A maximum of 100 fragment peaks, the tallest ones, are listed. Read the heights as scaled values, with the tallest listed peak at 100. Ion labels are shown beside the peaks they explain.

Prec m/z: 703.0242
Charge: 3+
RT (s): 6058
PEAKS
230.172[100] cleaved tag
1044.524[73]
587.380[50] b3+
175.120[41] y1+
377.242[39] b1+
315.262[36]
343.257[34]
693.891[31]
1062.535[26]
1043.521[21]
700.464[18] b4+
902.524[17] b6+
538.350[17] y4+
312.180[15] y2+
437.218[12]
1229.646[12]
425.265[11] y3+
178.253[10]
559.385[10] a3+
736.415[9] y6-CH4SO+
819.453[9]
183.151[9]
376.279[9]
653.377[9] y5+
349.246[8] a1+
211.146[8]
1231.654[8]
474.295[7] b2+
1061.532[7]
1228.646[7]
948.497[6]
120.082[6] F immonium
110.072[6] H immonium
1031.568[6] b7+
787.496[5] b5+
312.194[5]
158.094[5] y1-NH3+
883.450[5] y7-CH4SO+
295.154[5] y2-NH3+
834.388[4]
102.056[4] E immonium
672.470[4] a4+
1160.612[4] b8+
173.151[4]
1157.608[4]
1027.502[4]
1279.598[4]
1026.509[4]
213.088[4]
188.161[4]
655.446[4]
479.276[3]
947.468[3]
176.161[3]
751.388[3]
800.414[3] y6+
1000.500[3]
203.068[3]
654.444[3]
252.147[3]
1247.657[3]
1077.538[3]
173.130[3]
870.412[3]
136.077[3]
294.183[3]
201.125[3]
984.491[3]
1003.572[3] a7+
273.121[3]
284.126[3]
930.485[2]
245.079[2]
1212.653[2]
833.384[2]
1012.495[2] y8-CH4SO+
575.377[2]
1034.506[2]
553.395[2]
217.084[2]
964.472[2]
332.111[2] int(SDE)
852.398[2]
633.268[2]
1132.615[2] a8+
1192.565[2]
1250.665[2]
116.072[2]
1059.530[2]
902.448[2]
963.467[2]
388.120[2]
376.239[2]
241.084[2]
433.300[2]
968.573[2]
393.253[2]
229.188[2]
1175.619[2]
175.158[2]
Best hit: [TMT6plex]-FPLLSDEEM[Oxidation]M[Oxidation]DLLHR, probability 0.99
Modifications: a TMT 6/10/11-plex tag on the N-terminus, oxidation on M9 and oxidation on M10; Chemical formula: C89[13C]4H148N21[15N]O29S2; Error: +8.5 ppm; Explained intensity: 47%; Bonds covered: 14 of 14; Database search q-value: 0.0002; Observed mass: 2106.051 Da

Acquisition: Origin (species): Desulfitobacterium hafniense DCB-2. Recorded for this sample: strain: DCB-2; material: cells; extract: OFF-Gel peptide fraction; fraction: 01. Peptides were generated by digestion with trypsin. Run on Orbitrap Fusion Lumos, fragmented with HCD.